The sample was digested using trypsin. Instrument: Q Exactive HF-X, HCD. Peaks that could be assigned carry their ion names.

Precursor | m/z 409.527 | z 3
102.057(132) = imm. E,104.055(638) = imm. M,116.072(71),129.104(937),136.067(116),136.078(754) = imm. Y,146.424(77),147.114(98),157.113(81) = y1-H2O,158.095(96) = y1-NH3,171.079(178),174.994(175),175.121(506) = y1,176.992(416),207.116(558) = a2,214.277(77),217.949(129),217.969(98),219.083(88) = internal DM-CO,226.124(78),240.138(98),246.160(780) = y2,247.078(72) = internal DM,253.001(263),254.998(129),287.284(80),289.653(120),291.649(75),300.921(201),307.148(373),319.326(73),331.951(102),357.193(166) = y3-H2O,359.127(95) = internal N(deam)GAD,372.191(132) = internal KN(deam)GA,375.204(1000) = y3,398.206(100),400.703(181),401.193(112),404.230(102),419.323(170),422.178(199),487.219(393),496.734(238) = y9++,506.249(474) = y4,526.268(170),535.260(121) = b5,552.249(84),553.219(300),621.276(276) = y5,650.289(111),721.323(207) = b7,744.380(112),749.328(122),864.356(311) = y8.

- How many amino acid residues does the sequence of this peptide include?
  The peptide is 11 residues long.

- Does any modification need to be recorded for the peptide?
  Yes. Modification(s): deamidation on N4.

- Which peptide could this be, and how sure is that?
    AYKN(deam)GADMEAR	confident

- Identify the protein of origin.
  Alcohol dehydrogenase (eutG, A0A1D2KHZ6, Brochothrix thermosphacta), residues 212 to 222.

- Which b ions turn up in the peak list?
  b5 and b7.